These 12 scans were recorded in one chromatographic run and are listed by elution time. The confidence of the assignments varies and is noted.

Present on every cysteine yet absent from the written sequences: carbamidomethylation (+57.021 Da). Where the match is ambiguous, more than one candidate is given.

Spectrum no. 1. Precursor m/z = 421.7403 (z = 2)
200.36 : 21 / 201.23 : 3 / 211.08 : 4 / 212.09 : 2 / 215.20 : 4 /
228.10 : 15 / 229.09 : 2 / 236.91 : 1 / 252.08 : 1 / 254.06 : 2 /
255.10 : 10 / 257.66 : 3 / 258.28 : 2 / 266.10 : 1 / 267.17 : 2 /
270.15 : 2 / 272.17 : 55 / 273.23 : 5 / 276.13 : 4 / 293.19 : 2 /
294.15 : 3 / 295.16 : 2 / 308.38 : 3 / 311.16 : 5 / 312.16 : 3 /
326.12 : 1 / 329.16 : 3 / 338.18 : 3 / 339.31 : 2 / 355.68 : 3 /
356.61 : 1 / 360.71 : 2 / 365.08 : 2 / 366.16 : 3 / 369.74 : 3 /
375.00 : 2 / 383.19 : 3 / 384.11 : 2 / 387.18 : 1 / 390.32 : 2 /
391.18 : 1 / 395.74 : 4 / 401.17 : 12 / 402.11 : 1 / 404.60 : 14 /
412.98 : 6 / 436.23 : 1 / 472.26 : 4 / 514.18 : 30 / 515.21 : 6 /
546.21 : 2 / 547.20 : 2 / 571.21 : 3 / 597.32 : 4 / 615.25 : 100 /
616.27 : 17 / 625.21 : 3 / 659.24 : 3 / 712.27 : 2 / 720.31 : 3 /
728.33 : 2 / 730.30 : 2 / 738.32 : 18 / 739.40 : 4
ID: NLTIEPR
Confidence: confident, 99%
Protein's organism: Bacillus subtilis
Ion assignments: y2 272.17, y3 401.17, y4 514.18, y4 2+ 257.66, y5 615.25, y6 728.33, b2 228.10, b3 329.16, b5 571.21, y2-NH3 255.10, y3-H2O 383.19, y5-H2O 597.32, b2-NH3 211.08, b3-H2O 311.16, y3 iso1 402.11, y4 iso1 515.21, y5 iso1 616.27

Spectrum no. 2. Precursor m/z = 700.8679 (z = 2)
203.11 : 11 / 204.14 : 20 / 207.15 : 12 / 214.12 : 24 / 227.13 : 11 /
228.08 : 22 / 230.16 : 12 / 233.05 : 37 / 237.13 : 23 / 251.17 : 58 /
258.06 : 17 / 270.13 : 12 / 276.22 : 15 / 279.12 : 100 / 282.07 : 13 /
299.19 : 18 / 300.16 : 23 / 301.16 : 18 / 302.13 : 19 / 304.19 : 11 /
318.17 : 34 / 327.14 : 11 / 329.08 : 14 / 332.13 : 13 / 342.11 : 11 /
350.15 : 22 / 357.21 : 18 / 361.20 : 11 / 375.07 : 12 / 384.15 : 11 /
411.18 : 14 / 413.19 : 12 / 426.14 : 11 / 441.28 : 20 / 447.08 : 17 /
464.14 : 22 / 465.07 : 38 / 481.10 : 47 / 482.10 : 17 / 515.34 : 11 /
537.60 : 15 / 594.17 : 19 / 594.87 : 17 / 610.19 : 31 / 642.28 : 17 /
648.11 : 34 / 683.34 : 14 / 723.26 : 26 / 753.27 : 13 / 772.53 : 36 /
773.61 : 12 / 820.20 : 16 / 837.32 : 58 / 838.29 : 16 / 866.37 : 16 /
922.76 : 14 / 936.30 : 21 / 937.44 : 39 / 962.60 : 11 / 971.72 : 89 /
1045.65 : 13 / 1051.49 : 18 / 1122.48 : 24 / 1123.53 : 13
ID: VNLHAIYAETNR
Confidence: probable, 90%
Protein's organism: Bacillus subtilis
Ion assignments: y6 753.27, y7 866.37, y8 937.44, b2 214.12, b3 327.14, b4 464.14, b6 648.11, b4-NH3 447.08, a3 299.19

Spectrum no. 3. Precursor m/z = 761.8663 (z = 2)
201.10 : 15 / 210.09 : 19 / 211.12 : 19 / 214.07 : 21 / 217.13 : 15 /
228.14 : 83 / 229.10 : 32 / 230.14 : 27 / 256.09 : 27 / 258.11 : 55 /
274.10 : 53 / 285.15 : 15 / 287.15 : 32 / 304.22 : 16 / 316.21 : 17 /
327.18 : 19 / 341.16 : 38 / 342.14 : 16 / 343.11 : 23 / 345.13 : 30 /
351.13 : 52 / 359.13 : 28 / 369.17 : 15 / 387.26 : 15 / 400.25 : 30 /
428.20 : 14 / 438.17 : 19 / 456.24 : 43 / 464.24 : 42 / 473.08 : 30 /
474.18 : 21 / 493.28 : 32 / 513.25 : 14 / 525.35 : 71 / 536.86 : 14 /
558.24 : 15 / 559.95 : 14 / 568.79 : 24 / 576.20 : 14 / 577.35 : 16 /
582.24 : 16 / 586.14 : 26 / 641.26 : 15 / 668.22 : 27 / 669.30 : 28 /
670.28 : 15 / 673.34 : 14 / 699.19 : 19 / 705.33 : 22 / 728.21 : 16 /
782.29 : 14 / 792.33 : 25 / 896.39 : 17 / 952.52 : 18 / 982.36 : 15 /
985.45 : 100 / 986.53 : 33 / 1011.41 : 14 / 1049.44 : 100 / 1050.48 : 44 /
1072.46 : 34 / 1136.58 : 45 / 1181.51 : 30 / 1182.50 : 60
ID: ESGLSPCSGAIIGM(ox)K
Confidence: confident, 99%
Protein's organism: Bacillus subtilis
Ion assignments: y3 351.13, y4 464.24, y5 577.35, y7 705.33, y8 792.33, y9 952.52, y10 1049.44, y10 2+ 525.35, y11 1136.58, y11 2+ 568.79, b2 217.13, b3 274.10, b4 387.26, b5 474.18, b3-H2O 256.09, b4-H2O 369.17, b5-H2O 456.24, a4 359.13, y10 iso1 1050.48

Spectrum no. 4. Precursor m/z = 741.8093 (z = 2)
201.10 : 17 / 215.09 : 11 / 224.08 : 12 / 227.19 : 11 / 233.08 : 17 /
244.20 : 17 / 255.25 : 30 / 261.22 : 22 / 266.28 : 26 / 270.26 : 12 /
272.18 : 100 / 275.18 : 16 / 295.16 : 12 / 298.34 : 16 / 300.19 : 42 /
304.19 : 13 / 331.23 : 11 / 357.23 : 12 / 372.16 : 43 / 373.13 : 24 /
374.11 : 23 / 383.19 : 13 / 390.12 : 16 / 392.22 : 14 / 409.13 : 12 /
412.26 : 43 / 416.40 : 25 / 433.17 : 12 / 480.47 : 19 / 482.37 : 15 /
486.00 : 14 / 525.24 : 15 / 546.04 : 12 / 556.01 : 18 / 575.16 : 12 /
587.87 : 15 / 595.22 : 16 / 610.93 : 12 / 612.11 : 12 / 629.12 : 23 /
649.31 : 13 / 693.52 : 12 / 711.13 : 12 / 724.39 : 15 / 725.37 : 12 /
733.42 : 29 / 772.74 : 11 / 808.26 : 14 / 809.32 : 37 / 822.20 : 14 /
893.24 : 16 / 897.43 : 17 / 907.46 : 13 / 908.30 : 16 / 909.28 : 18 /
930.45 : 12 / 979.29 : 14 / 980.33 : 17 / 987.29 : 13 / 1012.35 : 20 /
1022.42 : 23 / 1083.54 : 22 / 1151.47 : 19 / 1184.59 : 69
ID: SLMEEAEMEEER
Confidence: probable, 90%
Protein's organism: Bacillus subtilis
Ion assignments: y3 433.17, y6 822.20, y7 893.24, y8 1022.42, y9 1151.47, b2 201.10, y2 or a3 304.19

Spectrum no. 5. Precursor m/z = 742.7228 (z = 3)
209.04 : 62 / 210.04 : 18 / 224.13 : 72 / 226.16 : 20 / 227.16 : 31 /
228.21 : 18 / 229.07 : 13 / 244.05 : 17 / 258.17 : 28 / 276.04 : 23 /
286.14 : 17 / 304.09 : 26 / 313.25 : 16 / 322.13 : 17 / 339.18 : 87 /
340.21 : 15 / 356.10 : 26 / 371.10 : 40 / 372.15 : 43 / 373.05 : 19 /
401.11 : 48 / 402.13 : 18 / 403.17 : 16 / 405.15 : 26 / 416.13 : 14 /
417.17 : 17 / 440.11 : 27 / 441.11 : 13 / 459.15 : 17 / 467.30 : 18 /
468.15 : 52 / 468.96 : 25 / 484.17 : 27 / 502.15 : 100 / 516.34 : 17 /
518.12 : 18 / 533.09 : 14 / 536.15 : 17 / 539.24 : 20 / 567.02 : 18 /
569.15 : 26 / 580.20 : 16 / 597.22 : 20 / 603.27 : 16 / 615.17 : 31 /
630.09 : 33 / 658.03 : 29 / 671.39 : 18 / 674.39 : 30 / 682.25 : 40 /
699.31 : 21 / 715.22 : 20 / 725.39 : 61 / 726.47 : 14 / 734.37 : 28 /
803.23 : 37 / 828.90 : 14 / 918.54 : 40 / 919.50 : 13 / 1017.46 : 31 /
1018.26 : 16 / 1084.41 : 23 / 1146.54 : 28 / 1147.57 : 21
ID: HAITIYYQGGWGHAVISPQK
Confidence: probable, 90%
Protein's organism: Bacillus subtilis
Ion assignments: y3 372.15, y4 459.15, y6 671.39, b2 209.04, b3 322.13, b5 536.15, b6 699.31, b12 2+ 674.39, y2-NH3 258.17, b3-H2O 304.09, b4-H2O 405.15

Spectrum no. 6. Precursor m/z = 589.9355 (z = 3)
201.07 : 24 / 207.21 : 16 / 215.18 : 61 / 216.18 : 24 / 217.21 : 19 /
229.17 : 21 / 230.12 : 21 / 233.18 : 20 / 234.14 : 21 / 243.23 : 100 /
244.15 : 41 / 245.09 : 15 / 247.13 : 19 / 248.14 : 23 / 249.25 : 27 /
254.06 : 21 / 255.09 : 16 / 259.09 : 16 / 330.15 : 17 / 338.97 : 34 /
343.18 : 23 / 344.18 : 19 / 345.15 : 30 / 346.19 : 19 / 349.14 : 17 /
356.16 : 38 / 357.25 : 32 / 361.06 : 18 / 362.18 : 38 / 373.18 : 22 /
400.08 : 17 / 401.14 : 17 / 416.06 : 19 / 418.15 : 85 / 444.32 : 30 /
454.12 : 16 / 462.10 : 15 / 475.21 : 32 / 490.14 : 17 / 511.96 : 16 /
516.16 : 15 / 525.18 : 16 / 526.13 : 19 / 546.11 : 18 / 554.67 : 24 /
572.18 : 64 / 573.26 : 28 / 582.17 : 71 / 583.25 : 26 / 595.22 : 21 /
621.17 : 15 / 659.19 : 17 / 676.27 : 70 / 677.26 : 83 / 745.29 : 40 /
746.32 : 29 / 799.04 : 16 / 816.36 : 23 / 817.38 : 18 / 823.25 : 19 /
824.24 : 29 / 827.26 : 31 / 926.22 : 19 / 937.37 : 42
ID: AGDYTLMAEAYGYQSK
Confidence: confident, 99%
Protein's organism: Bacillus subtilis
Ion assignments: y2 234.14, y3 362.18, y4 525.18, y5 582.17, y6 745.29, y7 816.36, b6 621.17, b8 823.25, y3-NH3 345.15, b5-H2O 490.14, y5 iso1 583.25

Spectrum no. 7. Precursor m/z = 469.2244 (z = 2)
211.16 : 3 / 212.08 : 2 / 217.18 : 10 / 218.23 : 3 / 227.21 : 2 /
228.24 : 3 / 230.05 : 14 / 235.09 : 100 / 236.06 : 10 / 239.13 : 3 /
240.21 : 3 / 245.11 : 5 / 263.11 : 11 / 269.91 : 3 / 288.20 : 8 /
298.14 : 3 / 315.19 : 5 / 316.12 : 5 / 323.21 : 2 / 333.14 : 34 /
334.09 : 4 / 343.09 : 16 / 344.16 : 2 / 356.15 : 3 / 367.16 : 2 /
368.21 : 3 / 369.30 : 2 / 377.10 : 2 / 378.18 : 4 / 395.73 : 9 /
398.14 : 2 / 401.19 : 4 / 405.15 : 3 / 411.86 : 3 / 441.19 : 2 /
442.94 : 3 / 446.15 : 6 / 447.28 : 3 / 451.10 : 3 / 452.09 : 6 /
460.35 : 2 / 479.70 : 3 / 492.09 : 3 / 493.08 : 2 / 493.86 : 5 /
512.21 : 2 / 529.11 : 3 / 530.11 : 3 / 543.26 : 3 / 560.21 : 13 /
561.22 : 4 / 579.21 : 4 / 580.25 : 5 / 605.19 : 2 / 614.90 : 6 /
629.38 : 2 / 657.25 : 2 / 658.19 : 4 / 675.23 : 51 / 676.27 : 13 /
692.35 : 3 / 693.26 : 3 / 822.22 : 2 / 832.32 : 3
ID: DFDNIWK
Confidence: confident, 99%
Protein's organism: Bacillus subtilis
Ion assignments: y2 333.14, y3 446.15, y4 560.21, y5 675.23, b2 263.11, b3 378.18, b4 492.09, b5 605.19, y2-H2O 315.19, y4-NH3 543.26, b2-H2O 245.11, a2 235.09, y4 iso1 561.22, y5 iso1 676.27

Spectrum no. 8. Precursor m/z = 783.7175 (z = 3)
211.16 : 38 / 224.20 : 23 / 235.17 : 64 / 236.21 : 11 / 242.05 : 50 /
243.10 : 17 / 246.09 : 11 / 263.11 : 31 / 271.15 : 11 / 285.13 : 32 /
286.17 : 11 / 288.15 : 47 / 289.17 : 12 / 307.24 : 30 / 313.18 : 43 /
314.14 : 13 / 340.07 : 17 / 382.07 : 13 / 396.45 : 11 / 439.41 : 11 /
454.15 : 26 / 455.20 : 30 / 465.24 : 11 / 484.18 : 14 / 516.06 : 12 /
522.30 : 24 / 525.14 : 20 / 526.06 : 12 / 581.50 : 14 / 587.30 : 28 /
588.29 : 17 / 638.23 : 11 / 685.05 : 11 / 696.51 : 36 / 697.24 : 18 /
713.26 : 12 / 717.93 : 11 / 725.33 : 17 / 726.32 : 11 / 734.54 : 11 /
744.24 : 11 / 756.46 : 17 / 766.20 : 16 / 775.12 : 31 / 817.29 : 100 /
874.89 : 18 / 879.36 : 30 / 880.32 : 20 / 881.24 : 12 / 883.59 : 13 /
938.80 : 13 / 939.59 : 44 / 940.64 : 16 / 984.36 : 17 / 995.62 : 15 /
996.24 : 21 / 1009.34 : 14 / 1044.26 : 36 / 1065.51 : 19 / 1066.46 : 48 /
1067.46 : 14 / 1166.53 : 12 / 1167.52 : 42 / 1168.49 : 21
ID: YVPIEDPEAFREQHLAFCK
Confidence: confident, 99%
Protein's organism: Bacillus subtilis
Ion assignments: y2 307.24, y3 454.15, y4 525.14, y5 638.23, y6 775.12, y13 2+ 817.29, y14 2+ 874.89, y15 2+ 938.80, y16 2+ 995.62, y17 2+ 1044.26, y17 3+ 696.51, b2 263.11, b10 2+ 581.50, b4-H2O 455.20, a2 235.17

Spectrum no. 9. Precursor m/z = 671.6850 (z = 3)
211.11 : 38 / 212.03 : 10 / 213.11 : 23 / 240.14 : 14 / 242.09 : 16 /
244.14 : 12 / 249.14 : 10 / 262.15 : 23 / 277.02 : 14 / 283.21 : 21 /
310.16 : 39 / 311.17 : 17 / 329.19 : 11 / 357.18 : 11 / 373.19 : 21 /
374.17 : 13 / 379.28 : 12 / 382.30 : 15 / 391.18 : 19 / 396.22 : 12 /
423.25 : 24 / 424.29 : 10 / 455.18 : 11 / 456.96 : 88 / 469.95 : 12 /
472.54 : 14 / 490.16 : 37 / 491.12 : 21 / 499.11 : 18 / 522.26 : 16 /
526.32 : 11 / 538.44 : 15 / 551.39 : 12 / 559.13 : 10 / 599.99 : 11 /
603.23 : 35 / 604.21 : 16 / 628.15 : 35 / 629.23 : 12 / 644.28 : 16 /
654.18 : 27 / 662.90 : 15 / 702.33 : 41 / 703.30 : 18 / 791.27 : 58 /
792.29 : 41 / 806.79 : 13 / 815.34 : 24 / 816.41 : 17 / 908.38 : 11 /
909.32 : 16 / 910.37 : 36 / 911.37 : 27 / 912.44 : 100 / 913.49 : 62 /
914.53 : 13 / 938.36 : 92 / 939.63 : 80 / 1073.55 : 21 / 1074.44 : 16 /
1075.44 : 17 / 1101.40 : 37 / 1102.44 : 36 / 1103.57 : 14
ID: IRNDEYFYPLVLVEDK
Confidence: confident, 99%
Protein's organism: Bacillus subtilis
Ion assignments: y2 262.15, y3 391.18, y4 490.16, y5 603.23, y6 702.33, y8 912.44, y8 2+ 456.96, y9 1075.44, y9 2+ 538.44, b4 499.11, b5 628.15, b6 791.27, b6 2+ 396.22, b7 938.36, b8 1101.40, b8 2+ 551.39, b9 2+ 599.99, a2 242.09, a7 910.37, y7 or y13 2+ 815.34, y5 iso1 604.21, b5 iso1 629.23, y6 iso1 703.30, y8 iso1 913.49

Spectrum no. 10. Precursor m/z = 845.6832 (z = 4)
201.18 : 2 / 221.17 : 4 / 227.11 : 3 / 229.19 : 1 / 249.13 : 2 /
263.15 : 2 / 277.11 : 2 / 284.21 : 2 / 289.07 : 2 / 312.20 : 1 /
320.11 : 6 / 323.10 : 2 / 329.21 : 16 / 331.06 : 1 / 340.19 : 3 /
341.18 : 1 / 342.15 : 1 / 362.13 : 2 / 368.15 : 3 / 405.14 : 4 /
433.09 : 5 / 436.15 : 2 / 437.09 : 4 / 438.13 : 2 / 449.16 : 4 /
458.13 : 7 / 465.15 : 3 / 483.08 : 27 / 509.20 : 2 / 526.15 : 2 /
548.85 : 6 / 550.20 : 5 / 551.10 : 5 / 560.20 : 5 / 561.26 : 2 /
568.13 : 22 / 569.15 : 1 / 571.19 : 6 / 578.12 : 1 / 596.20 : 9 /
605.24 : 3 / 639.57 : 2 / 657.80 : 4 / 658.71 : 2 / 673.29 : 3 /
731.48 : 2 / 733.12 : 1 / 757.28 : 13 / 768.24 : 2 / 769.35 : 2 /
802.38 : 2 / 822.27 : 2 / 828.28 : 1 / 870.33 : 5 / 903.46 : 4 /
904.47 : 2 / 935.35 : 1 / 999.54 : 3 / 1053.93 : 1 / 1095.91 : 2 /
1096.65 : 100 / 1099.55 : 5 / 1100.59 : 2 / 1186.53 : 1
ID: AVLLIHDM(ox)QNYFVDAFTAGASPVTELSANIR
Confidence: probable, 90%
Protein's organism: Bacillus subtilis
Ion assignments: y5 560.20, y6 673.29, y7 802.38, y8 903.46, y10 1099.55, y10 2+ 550.20, b12 2+ 731.48, y5 iso1 561.26, y8 iso1 904.47, y10 iso1 1100.59

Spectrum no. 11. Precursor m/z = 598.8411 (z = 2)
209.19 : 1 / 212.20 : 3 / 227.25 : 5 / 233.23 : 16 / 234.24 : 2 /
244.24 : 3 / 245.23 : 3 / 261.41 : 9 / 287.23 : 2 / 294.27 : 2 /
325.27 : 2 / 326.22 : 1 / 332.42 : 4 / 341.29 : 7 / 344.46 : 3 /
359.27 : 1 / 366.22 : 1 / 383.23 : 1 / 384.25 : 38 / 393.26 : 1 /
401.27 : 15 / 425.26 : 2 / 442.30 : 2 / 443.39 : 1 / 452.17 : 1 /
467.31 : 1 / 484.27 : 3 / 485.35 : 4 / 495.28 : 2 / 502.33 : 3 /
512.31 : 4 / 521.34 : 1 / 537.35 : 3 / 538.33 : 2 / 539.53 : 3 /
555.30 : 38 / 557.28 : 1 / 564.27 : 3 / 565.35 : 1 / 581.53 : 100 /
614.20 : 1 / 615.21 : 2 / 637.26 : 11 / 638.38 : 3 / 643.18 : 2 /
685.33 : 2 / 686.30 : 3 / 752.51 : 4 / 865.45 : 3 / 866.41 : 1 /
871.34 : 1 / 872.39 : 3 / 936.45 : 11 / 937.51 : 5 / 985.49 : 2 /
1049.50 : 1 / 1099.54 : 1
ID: FLALDPFVFK
Confidence: probable, 90%
Protein's organism: Bacillus subtilis
Ion assignments: y5 637.26, y6 752.51, y7 865.45, y8 936.45, b2 261.41, b3 332.42, a2 233.23, y5 iso1 638.38, y7 iso1 866.41, y8 iso1 937.51

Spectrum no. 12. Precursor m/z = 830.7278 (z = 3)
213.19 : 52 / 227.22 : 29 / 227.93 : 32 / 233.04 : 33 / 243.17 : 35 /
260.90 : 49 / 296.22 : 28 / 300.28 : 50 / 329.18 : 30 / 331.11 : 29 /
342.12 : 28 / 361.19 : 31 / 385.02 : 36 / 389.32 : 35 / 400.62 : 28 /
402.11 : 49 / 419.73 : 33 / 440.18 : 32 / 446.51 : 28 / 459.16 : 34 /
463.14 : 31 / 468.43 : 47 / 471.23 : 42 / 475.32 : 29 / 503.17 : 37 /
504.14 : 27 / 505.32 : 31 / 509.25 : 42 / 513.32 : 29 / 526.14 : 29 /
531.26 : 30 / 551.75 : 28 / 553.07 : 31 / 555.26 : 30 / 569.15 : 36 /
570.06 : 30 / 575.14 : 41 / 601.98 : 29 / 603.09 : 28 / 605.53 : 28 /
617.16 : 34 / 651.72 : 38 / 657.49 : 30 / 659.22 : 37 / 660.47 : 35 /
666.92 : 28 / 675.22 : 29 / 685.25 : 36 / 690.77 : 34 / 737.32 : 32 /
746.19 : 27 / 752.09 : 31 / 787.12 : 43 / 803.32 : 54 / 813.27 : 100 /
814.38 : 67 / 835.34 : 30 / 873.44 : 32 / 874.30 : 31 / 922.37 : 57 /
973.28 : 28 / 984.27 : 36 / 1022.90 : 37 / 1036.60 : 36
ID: TNGM(ox)TLTEEGYELLSVLEDTMK
Confidence: possible, 60%
Ion assignments: y7 835.34, y8 922.37

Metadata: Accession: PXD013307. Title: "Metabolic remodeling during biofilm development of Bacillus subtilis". Sample source (organism): Bacillus subtilis subsp. subtilis NCIB 3610 = ATCC 6051 = DSM 10. Sample details: strain: NCIB 3610; material: pellicle biofilm cells; time: 32 h. Peptides were generated by digestion with trypsin. The fragmentation method was HCD. Fragments were measured at unit resolution, so match them within 0.5 m/z.